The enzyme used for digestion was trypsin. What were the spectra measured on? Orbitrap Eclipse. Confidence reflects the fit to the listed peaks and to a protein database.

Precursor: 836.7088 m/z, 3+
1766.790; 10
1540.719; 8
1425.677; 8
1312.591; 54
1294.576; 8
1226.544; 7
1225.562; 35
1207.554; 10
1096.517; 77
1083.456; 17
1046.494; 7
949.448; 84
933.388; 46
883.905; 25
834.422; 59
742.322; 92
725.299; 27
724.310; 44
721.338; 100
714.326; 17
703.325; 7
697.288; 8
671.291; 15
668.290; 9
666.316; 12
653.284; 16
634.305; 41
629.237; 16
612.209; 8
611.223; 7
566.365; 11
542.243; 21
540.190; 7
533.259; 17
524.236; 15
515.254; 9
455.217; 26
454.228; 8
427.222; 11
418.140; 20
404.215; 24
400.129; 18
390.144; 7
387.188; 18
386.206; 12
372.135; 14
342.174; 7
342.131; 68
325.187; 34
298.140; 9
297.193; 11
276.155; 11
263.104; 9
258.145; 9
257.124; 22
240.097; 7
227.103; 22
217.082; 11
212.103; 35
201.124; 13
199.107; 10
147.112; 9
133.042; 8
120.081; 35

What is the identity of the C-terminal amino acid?
Lysine, K.

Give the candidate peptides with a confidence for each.
EAGC[+57.0215]PNIPEDLSEFDLSTEQEK
Confidence in the match: 99%

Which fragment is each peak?
  120.08 imm. F
  133.04 imm. C(cam)
  147.11 y1
  199.11 int PE-CO
  201.12 int LS
  212.10 int PN
  217.08 int SE
  227.10 int PE
  240.10 b3-H2O
  258.15 y2-H2O
  263.10 int FD
  276.16 y2
  325.19 int PNI
  342.13 int PED
  372.14 int C[+57.0215]PN
  386.21 y3-H2O
  387.19 y3-NH3
  390.14 a4
  400.13 b4-H2O
  404.22 y3
  418.14 b4
  454.23 int NIPE
  455.22 int IPED
  533.26 y4
  542.24 int PEDLS
  611.22 b6-H2O
  612.21 b6-NH3
  629.24 b6
  634.31 y5
  671.29 int PEDLSE
  703.33 y6-H2O
  714.33 a7
  721.34 y6
  724.31 b7-H2O
  725.30 b7-NH3
  742.32 b7
  834.42 y7
  883.91 y15++
  949.45 y8
  1096.52 y9
  1207.55 y10-H2O
  1225.56 y10
  1294.58 y11-H2O
  1312.59 y11
  1425.68 y12
  1766.79 y15